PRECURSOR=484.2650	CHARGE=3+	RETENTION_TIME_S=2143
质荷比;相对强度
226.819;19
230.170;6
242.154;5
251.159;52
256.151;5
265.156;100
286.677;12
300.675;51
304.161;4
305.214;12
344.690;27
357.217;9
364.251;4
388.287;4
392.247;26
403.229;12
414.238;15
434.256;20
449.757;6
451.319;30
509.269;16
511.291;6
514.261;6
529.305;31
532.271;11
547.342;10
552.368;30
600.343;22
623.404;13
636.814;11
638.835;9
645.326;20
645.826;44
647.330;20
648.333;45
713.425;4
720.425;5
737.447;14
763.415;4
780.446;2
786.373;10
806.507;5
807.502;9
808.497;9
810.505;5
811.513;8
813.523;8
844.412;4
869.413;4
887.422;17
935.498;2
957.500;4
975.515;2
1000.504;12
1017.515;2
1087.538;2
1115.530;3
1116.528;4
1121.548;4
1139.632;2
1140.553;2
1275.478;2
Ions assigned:
m/z 304.161: y2 +ER
m/z 403.229: y3 +V
m/z 532.271: y4 +E
m/z 344.690: y5^2+ +R
m/z 509.269: y8^2+ +LTD
m/z 434.256: b1 +[TMTpro]-E
m/z 547.342: b2 +L
m/z 763.415: b4 +TD
m/z 638.835: b8^2+
m/z 514.261: y4-H2O
m/z 786.373: y6-NH3
m/z 887.422: y7-NH3
m/z 1000.504: y8-NH3
m/z 305.214: cleaved tag
Match: [TMTpro]-ELTDREVER
Confidence: secure
Modified residues: a TMTpro tag on the N-terminus; Molecular formula: C54[13C]7H104N16[15N]2O22; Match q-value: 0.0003; Source protein: Adenylate cyclase, putative (cyaB, Q6MRJ8); Observed mass: 1449.773 Da; Residues the ladder does not order: T3-D4
Likely interfering peptide: [TMTpro]-SHALNATK[TMTpro], charge 3, m/z 483.96; its peaks: y1 451.319, b2 529.305, y2 552.368, b3 600.343, y3 623.404, b4 713.425, y4 737.447

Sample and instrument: In terms of species, the sample is from Bdellovibrio bacteriovorus HD100. Recorded for this sample: strain: HD100 and K-12 MG1655; material: cell pellet; genotype: wild type; medium: Ca/HEPES buffer. Digestion: trypsin. Measured on Orbitrap Fusion Lumos.